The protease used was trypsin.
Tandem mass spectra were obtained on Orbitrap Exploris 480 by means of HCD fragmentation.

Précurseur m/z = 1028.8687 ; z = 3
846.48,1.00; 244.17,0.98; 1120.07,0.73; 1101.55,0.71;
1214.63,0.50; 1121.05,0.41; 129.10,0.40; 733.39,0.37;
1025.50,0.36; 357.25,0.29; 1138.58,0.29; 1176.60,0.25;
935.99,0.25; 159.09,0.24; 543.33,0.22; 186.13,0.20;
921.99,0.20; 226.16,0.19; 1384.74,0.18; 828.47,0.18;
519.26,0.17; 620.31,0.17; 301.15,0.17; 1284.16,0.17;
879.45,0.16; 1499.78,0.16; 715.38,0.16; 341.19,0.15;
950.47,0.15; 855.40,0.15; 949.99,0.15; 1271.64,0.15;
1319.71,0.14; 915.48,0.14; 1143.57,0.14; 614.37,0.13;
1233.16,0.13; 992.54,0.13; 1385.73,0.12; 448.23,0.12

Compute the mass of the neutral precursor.
3083.584 Da, the result of (m/z minus 1.00728) times 3.

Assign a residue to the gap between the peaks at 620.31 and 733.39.
The residue mass of leucine or isoleucine (L/I) is 113.08, which matches the gap of 113.08.

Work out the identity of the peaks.
846.48 b8 | 244.17 y2 | 1120.07 y20^2+ | 1101.55 y9 | 1214.63 y10 | 129.10 y1-18 | 733.39 b7 | 357.25 y3 | 1176.60 y21^2+ | 935.99 b18^2+ | 159.09 imm W | 543.33 y4 | 186.13 b2 | 226.16 y2-18 | 1384.74 b13 | 828.47 b8-18 | 519.26 b5 | 620.31 b6 | 301.15 b3 | 879.45 b17^2+ | 1499.78 y13 | 715.38 b7-18 | 341.19 internal PKD | 949.99 y17^2+ | 1271.64 b24^2+ | 915.48 y7 | 614.37 y5 | 1233.16 y22^2+ | 992.54 b19^2+ | 448.23 b4

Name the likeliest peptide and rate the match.
GKDFATLIPKDPTNSDGIIGEDWAWLPK [99%]

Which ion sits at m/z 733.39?
You are looking at b7 at m/z 733.39, which corresponds to the first 7 residues (GKDFATL), charge 1+.

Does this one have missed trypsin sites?
2, after K2 and K10.

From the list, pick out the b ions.
b2, b3, b4, b5, b6, b7, b8, b13, b17, b18, b19 and b24.

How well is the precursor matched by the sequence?
Calculated m/z 1028.8607 implies an error of +7.7 ppm.